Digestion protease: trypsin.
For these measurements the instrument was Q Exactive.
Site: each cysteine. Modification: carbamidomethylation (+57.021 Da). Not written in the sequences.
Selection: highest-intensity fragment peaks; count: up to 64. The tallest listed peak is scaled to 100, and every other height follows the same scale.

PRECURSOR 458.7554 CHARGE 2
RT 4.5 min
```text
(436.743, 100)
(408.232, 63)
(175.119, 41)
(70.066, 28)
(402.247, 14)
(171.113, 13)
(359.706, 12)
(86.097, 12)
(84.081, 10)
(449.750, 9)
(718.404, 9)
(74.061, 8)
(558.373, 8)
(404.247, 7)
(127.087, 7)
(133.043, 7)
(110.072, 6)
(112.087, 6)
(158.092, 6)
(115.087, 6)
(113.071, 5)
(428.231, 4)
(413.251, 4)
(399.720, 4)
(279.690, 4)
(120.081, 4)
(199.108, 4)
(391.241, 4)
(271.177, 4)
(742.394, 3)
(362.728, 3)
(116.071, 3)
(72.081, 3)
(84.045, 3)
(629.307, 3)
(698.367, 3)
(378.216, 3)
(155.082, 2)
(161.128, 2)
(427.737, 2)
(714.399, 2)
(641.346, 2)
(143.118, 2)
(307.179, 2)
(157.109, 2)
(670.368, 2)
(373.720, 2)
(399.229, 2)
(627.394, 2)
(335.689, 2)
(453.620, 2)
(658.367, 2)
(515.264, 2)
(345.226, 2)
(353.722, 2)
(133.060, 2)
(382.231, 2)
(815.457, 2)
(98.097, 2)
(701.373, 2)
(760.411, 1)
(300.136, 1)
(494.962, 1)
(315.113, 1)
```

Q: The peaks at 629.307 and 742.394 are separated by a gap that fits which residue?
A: Measured gap 113.087 versus residue mass 113.084: a match to leucine or isoleucine (L/I).

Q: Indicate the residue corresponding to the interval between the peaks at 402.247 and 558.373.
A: The observed gap, 156.126, agrees with the residue mass of lysine (K) with dimethylation, 156.126.

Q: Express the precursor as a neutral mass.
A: Using (m/z − 1.00728) × 2, the mass is 915.496 Da.

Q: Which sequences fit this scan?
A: TPCK(+28.03)GGIR (0.90)

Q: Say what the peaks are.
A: 70.07 (Imm-P) | 74.06 (a1+) | 86.10 (Imm-L/I) | 112.09 (Imm-R-NH3) | 133.04 (Imm-C(cam)) | 157.11 (y1-H2O+) | 158.09 (y1-NH3+) | 171.11 (a2+) | 175.12 (y1+) | 199.11 (b2+) | 271.18 (y2-NH3+) | 279.69 (y5++) | 345.23 (y3+) | 359.71 (y6++) | 399.72 (y7-NH3++) | 402.25 (y4+) | 408.23 (y7++) | 449.75 (prec-H2O++) | 515.26 (b4+) | 558.37 (y5+) | 629.31 (b6+) | 641.35 (int(PCK(+28.03)GGI)) | 701.37 (y6-NH3+) | 714.40 (a7+) | 718.40 (y6+) | 742.39 (b7+) | 815.46 (y7+)

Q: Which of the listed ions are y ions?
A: y1, y3, y4, y5, y6 and y7.

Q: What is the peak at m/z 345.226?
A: m/z 345.226: y3+, the last 3 residues (GIR), charge 1+.

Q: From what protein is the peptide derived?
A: Glutamate dehydrogenase 1, mitochondrial (Glud1, P26443), residues 144 to 151.

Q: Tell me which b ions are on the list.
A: b2, b4, b6 and b7.